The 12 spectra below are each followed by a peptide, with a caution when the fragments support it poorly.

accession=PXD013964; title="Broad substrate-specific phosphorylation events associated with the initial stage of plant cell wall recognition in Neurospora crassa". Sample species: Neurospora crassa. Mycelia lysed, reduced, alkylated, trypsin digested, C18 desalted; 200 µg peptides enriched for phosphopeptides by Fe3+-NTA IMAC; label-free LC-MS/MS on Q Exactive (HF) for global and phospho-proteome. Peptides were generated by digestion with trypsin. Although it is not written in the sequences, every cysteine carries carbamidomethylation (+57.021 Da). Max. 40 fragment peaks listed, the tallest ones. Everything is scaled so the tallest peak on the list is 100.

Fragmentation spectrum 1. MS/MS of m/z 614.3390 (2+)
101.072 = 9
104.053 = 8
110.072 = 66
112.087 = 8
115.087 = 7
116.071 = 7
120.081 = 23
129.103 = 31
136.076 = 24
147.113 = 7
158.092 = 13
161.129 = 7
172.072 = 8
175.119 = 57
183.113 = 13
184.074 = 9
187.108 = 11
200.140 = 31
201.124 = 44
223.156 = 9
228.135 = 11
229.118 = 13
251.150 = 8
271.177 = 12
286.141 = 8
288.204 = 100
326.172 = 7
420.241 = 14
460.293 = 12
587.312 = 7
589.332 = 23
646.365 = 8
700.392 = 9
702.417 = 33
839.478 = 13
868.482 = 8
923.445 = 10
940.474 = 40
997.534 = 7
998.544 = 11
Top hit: RVEE(me)SLPDLR
Posterior probability: 0.15
Other contenders: RVE(me)ESLPDLR (confidence 0.15); R(me)VEESLPDLR (confidence 0.10)
The site of the modification is ambiguous.
Peaks accounted for (first sequence):
* 112.087 = imm(R-NH3)
* 158.092 = y1-NH3
* 175.119 = y1
* 271.177 = y2-NH3
* 288.204 = y2
* 326.172 = int(LPD)
* 700.392 = y6
* 923.445 = b8-NH3
* 940.474 = b8

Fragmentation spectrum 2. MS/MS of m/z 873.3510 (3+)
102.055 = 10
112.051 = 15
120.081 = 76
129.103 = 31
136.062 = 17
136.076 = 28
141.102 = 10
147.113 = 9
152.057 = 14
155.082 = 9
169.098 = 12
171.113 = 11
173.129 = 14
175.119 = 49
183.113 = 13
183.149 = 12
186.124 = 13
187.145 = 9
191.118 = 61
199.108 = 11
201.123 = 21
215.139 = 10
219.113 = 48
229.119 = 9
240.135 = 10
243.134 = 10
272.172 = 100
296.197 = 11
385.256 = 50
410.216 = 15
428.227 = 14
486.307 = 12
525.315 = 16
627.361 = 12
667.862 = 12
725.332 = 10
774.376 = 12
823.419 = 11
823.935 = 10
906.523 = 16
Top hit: AFLDNDSQDDTNY(ph)EALAKSS(ph)PR selected as M+1
Posterior probability: 0.30
Other contenders: AFLDNDS(ph)QDDTNYEALAKSS(ph)PR selected as M+1 (confidence 0.10); AFLDNDSQDDT(ph)NYEALAKSS(ph)PR selected as M+1 (confidence 0.05); AFLDNDSQDDTNY(ph)EALAKS(ph)SPR selected as M+1 (confidence 0.05)
The site of the modification is ambiguous.
Peaks accounted for (first sequence):
* 102.055 = imm(E)
* 120.081 = imm(F)
* 136.076 = imm(Y)
* 175.119 = y1
* 191.118 = a2
* 201.123 = int(LD-CO)
* 219.113 = b2
* 229.119 = int(LD)
* 272.172 = y2
* 428.227 = y4-H3PO4
* 627.361 = y6-H3PO4
* 725.332 = y6

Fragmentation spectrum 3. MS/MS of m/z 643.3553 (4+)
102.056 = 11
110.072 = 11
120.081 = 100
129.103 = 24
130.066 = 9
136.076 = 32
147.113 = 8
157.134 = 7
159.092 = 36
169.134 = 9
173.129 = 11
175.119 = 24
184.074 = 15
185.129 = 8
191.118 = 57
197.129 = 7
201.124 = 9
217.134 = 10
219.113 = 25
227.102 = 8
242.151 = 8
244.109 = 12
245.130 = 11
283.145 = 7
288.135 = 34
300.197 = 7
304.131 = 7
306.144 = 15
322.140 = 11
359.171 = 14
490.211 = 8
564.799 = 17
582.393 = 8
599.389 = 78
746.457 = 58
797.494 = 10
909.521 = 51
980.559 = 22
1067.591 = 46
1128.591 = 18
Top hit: KVLAVAIETEISWPEIEELKDR selected as M+2
Posterior probability: 0.60
Peaks accounted for:
* 102.056 = imm(E)
* 159.092 = imm(W)
* 175.119 = y1
* 564.799 = y9^2
* 582.393 = b6
* 1128.591 = y9

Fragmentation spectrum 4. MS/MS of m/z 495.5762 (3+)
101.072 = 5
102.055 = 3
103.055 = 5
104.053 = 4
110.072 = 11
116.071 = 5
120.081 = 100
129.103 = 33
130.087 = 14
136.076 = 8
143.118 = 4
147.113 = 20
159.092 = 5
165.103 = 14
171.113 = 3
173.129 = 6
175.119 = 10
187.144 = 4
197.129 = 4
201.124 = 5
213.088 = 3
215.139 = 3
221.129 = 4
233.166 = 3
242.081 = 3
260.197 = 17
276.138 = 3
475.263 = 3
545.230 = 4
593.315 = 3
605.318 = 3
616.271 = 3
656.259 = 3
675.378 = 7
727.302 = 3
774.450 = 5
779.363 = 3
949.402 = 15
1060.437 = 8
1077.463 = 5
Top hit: FQGSREDAFADLK selected as M+1
Posterior probability: 0.45
Peaks accounted for:
* 101.072 = imm(Q)
* 102.055 = imm(E)
* 120.081 = imm(F)
* 129.103 = y1-H2O
* 130.087 = y1-NH3
* 147.113 = y1
* 260.197 = y2
* 276.138 = b2

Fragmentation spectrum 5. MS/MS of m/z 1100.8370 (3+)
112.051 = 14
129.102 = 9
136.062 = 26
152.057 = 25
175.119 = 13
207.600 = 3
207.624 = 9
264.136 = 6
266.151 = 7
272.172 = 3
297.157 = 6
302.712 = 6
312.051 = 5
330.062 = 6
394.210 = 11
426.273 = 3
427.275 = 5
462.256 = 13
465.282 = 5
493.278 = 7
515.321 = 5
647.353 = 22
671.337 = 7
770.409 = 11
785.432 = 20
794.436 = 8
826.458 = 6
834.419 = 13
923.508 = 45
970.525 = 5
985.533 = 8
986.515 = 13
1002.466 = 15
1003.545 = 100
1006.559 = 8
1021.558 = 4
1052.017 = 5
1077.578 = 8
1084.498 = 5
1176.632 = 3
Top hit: KNS(ph)TLS(ph)ITSNANNQPPAQVAT(ph)PPAQQQVR
Posterior probability: 0.15
Other contenders: KNSTLS(ph)ITS(ph)NANNQPPAQVAT(ph)PPAQQQVR (confidence 0.10); KNS(ph)TLSITS(ph)NANNQPPAQVAT(ph)PPAQQQVR (confidence 0.10); KNST(ph)LS(ph)ITSNANNQPPAQVAT(ph)PPAQQQVR (confidence 0.10)
The site of the modification is ambiguous.
Peaks accounted for (first sequence):
* 175.119 = y1
* 266.151 = int(PPA)
* 297.157 = int(PAQ)
* 394.210 = int(QPPA)
* 462.256 = y8^2
* 493.278 = int(PPAQV)
* 785.432 = y15-H3PO4^2
* 826.458 = y7
* 834.419 = y15^2
* 923.508 = y8
* 1006.559 = y9-H3PO4
* 1077.578 = y10-H3PO4

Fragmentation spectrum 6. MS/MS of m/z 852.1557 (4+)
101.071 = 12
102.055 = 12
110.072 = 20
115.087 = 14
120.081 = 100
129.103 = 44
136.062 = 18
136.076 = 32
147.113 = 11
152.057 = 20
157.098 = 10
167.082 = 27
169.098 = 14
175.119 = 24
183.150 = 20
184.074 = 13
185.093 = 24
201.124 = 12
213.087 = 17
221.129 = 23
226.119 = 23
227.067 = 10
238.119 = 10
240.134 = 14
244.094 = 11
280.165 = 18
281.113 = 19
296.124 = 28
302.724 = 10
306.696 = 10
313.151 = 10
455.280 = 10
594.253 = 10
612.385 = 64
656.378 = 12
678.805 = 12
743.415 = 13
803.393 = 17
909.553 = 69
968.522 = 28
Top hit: PMSFMPQGGGGFGAPS(ph)PITTNPDTAPSIPIGLGR
Posterior probability: 0.35
Other contenders: PMS(ph)FMPQGGGGFGAPSPITTNPDTAPSIPIGLGR (confidence 0.10); PMSFMPQGGGGFGAPSPITT(ph)NPDTAPSIPIGLGR (confidence 0.05)
The site of the modification is ambiguous.
Peaks accounted for (first sequence):
* 101.071 = imm(Q)
* 120.081 = imm(F)
* 175.119 = y1
* 226.119 = int(GAP)
* 306.696 = y6^2
* 313.151 = int(TNP)
* 455.280 = y9^2
* 612.385 = y6
* 909.553 = y9

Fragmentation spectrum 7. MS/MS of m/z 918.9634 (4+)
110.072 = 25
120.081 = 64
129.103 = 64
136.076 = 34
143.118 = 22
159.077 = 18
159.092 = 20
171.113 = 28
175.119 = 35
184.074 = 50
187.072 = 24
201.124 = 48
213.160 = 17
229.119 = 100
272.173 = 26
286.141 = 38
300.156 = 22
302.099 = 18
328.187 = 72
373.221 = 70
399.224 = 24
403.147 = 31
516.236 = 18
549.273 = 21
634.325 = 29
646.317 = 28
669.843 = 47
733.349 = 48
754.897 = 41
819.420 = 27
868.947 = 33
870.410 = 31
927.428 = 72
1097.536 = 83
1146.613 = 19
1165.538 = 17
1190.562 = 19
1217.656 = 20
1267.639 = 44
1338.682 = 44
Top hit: IDVACFDKTGTLTGEDLVVEGIAGLGLGHSGTDTPR selected as M+1
Posterior probability: 0.90
Chemical formula: C157H255N43O56S
Intensity explained: 84%
Bond coverage: 16 of 35
From protein: Cation-transporting ATPase 4 (NCU04898, Q7S1D7)
Protein positions: 492-527
Stretches of unproven order: I1-D2, C5-V18, G21-I22, G24-L25, G26-L27, G31-D33
Peaks accounted for:
* 110.072 = imm(H)
* 120.081 = imm(F)
* 143.118 = int(VA-CO)
* 159.077 = int(TG)
* 171.113 = int(VA)
* 175.119 = y1
* 187.072 = int(GE)
* 201.124 = a2
* 213.160 = int(LV)
* 229.119 = b2
* 272.173 = y2
* 286.141 = int(DVA)
* 300.156 = int(EGI)
* 302.099 = int(GED)
* 328.187 = b3
* 373.221 = y3
* 399.224 = b4
* 403.147 = int(TGED)
* 549.273 = y11^2
* 634.325 = y13^2
* 646.317 = y6
* 669.843 = y14^2
* 733.349 = y7
* 754.897 = y16^2
* 819.420 = y17^2
* 868.947 = y18^2
* 870.410 = y8
* 927.428 = y9
* 1097.536 = y11
* 1190.562 = b11-H2O
* 1267.639 = y13
* 1338.682 = y14

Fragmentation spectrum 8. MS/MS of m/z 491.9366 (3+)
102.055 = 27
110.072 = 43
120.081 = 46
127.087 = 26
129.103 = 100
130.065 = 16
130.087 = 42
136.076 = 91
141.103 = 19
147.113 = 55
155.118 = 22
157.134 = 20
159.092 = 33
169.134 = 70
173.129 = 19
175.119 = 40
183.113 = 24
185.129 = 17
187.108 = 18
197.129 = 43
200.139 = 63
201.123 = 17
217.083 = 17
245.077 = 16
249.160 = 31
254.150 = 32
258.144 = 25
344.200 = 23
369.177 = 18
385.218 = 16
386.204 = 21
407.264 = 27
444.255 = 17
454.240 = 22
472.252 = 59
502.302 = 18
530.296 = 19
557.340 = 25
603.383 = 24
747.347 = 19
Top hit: RVESLN(deam)GNPVFIK
Posterior probability: 0.60
Other contenders: RVESLNGN(deam)PVFIK (confidence 0.10)
The site of the modification is ambiguous.
Peaks accounted for (first sequence):
* 102.055 = imm(E)
* 120.081 = b2-NH3^2
* 129.103 = y1-H2O
* 130.087 = y1-NH3
* 147.113 = y1
* 385.218 = b3
* 407.264 = y3
* 444.255 = a4
* 454.240 = b4-H2O
* 472.252 = b4
* 603.383 = y5

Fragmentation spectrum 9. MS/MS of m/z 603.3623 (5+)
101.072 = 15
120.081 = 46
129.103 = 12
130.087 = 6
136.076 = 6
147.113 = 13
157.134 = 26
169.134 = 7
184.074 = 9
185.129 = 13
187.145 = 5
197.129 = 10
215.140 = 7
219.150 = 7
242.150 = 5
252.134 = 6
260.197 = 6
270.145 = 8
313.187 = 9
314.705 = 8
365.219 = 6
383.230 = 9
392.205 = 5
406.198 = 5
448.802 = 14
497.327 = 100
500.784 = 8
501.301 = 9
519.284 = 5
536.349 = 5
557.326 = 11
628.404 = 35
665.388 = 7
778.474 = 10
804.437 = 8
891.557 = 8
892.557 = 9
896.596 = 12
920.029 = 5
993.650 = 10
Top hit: GSKHPPSIPVLIAANKLDLFTALPATLVK selected as M+1
Posterior probability: 0.60
Peaks accounted for:
* 120.081 = imm(F)
* 129.103 = y1-H2O
* 130.087 = y1-NH3
* 147.113 = y1
* 252.134 = int(PAT-H2O)
* 270.145 = int(PAT)
* 314.705 = y6^2
* 383.230 = int(TALP)
* 392.205 = b4-H2O
* 500.784 = b10^2
* 557.326 = b11^2
* 628.404 = y6
* 804.437 = b8
* 920.029 = b18^2

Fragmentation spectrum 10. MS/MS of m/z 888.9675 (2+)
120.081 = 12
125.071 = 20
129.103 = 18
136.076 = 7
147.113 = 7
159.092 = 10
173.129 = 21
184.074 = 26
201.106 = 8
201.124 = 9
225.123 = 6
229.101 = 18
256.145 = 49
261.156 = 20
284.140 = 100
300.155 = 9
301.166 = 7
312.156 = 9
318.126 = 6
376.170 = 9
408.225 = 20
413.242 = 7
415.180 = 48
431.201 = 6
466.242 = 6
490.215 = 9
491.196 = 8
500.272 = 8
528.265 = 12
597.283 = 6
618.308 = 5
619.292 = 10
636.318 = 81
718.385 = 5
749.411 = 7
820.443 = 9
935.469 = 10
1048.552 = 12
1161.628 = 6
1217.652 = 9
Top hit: SLPWMIIDALPMFNK selected as M+1
Posterior probability: 0.99
Chemical formula: C84H130N18O20S2
Intensity explained: 54%
Bond coverage: 9 of 14
From protein: C-4 methylsterol oxidase (NCU06402, V5INY4)
Protein positions: 70-84
Stretches of unproven order: S1-L2, P3-M5, A9-L10, P11-M12
Peaks accounted for:
* 120.081 = imm(F)
* 129.103 = y1-H2O
* 147.113 = y1
* 159.092 = imm(W)
* 173.129 = a2
* 201.124 = b2
* 261.156 = y2
* 300.155 = int(IDA)
* 376.170 = int(PMF)
* 408.225 = y3
* 413.242 = int(IIDA)
* 415.180 = int(PWM)
* 466.242 = b4-H2O
* 490.215 = int(PMFN)
* 528.265 = int(LPWM)
* 597.283 = b5-H2O
* 619.292 = y5-NH3
* 636.318 = y5
* 820.443 = y7
* 935.469 = y8
* 1048.552 = y9
* 1161.628 = y10

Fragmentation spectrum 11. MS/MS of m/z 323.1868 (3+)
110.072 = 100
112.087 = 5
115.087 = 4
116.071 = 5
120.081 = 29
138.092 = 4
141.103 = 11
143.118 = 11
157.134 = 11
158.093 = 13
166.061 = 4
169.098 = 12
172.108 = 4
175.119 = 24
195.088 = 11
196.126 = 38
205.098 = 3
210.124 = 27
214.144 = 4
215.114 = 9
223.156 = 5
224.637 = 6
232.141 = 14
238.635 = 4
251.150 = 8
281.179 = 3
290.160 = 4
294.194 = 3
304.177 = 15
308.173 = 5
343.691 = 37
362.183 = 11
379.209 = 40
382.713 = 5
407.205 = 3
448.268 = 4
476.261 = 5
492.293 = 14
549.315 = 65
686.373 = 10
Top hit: PALHGLFGR
Posterior probability: 0.99
Chemical formula: C45H70N14O10
Intensity explained: 79%
Bond coverage: 7 of 8
From protein: Cytochrome c (cyc-1, P00048)
Protein positions: 35-43
Stretches of unproven order: P1-A2
Peaks accounted for:
* 110.072 = imm(H)
* 112.087 = imm(R-NH3)
* 120.081 = imm(F)
* 141.103 = a2
* 158.093 = y1-NH3
* 169.098 = b2
* 175.119 = y1
* 195.088 = int(HG)
* 205.098 = int(FG)
* 210.124 = b4^2
* 215.114 = y2-NH3
* 223.156 = int(LH-CO)
* 232.141 = y2
* 238.635 = b5^2
* 251.150 = int(LH)
* 308.173 = int(LHG)
* 343.691 = y6^2
* 362.183 = y3-NH3
* 379.209 = y3
* 448.268 = a5
* 476.261 = b5
* 492.293 = y4
* 549.315 = y5
* 686.373 = y6

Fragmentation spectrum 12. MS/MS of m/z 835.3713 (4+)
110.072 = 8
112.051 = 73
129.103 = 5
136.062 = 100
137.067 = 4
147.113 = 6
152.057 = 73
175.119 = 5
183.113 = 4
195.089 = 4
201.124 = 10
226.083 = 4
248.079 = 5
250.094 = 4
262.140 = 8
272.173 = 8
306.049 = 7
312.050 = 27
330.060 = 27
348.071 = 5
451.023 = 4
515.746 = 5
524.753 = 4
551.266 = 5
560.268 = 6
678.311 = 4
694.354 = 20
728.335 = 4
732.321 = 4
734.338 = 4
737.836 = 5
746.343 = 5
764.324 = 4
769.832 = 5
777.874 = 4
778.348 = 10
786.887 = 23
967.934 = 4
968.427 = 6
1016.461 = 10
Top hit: EVTS(ph)PHHPAQAAPPSEVSHTTQTSQTSSDDK selected as M+1
Posterior probability: 0.50
Other contenders: EVT(ph)SPHHPAQAAPPSEVSHTTQTSQTSSDDK selected as M+1 (confidence 0.10)
The site of the modification is ambiguous.
Peaks accounted for (first sequence):
* 110.072 = imm(H)
* 129.103 = y1-H2O
* 147.113 = y1
* 201.124 = a2
* 262.140 = y2
* 967.934 = y18^2
* 968.427 = y9
* 1016.461 = y19^2